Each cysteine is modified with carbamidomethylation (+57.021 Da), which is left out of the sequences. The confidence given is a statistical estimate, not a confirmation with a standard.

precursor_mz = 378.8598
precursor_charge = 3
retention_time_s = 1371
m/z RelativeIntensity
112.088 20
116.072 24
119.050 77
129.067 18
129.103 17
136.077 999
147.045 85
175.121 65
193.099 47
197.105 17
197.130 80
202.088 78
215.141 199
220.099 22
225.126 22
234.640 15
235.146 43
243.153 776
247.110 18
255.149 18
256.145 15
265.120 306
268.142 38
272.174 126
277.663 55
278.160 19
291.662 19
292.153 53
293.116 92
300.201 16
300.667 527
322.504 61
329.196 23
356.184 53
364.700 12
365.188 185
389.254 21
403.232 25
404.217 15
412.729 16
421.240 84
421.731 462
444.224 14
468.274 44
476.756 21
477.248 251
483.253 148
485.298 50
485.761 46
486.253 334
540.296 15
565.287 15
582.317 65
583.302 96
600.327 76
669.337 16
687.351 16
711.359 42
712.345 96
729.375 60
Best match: YEIEN(+0.98)GRPR (confident)
Modifications: deamidation on N5
Chemical formula: C48H75N15O17
Share of listed intensity explained: 76%
Backbone bonds with an ion: 7 of 8
From protein: ADP-ribose pyrophosphatase, mitochondrial (NUDT9, Q9BW91)
Protein positions: 140-148
Taxon: Homo sapiens
Peak identities: 175.121 is y1+ | 272.174 is y2+ | 485.298 is y4+ | 243.153 is y4++ | 600.327 is y5+ | 300.667 is y5++ | 729.375 is y6+ | 365.188 is y6++ | 421.731 is y7++ | 486.253 is y8++ | 293.116 is b2+ | 255.149 is y2-NH3+ | 468.274 is y4-NH3+ | 234.640 is y4-NH3++ | 583.302 is y5-NH3+ | 292.153 is y5-NH3++ | 711.359 is y6-H2O+ | 712.345 is y6-NH3+ | 356.184 is y6-H2O++ | 412.729 is y7-H2O++ | 477.248 is y8-H2O++ | 265.120 is a2+ | 112.088 is imm R-NH3 | 136.077 is imm Y

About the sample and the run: Sample organism: Homo sapiens. The data were collected using HCD fragmentation.